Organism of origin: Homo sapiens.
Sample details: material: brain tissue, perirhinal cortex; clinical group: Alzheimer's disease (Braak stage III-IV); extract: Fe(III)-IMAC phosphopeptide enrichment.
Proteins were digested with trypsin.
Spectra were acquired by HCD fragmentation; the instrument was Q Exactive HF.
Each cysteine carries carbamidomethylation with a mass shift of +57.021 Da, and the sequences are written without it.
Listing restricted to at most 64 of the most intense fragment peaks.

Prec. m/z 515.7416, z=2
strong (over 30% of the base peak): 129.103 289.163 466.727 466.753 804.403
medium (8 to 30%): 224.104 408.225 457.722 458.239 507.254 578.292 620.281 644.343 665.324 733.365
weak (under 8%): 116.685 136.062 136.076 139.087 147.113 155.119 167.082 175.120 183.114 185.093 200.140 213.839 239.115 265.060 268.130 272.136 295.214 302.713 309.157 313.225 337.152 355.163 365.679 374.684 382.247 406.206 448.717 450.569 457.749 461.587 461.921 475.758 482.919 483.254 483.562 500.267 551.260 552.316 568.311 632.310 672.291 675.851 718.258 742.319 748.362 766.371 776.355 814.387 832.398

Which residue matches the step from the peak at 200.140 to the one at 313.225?
That is a gap of 113.085, so it matches leucine or isoleucine (L/I) (residue mass 113.084).

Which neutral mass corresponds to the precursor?
Applying (m/z − 1.00728) × 2 yields 1029.469 Da.

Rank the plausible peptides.
KALS(ph)FDNR 99%

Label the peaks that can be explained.
y1 (175.120) | y2 (289.163) | y4 (551.260) | y5 (718.258) | b2 (200.140) | b3 (313.225) | b6 (742.319) | y2-NH3 (272.136) | y5-H3PO4 (620.281) | y6-H3PO4 (733.365) | y7-H3PO4 (804.403) | b2-NH3 (183.114) | b3-H2O (295.214) | b4-H3PO4 (382.247) | b6-H3PO4 (644.343) | precursor-H3PO4++ (466.753)

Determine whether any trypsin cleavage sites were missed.
Yes, 1: after K1.

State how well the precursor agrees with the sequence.
Using the theoretical m/z of 515.7395, one obtains an error of +4.1 ppm.